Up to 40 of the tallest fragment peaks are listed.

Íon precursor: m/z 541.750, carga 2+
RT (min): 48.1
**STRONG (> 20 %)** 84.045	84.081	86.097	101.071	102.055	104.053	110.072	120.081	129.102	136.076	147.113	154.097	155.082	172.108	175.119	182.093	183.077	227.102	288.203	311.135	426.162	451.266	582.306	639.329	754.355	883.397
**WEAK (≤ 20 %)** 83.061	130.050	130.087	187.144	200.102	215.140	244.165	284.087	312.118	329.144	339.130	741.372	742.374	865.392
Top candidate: QAEN[Deamidated]GMYIR (99%)
PTMs: deamidation on N4; Backbone bonds with an ion: 7 of 8; Protein: Multifunctional protein CAD (CAD, P27708); Location: 2206-2214; Protein's organism: Homo sapiens; Precursor neutral mass: 1081.485 Da; Order not shown by the fragments: Q1-A2
Explained peaks:
175.119  y1
288.203  y2
451.266  y3
582.306  y4
639.329  y5
754.355  y6
883.397  y7
200.102  b2
329.144  b3
865.392  y7-H2O
182.093  b2-H2O
183.077  b2-NH3
311.135  b3-H2O
312.118  b3-NH3
426.162  b4-H2O
101.071  a1
172.108  a2
84.045  E-H2O immonium
86.097  L/I immonium
102.055  E immonium
104.053  M immonium
136.076  Y immonium

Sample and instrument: Source species: Homo sapiens. Conditions of this sample: material: cell line; strain: COV318. Protein cleavage by trypsin. Peptides were fragmented with HCD.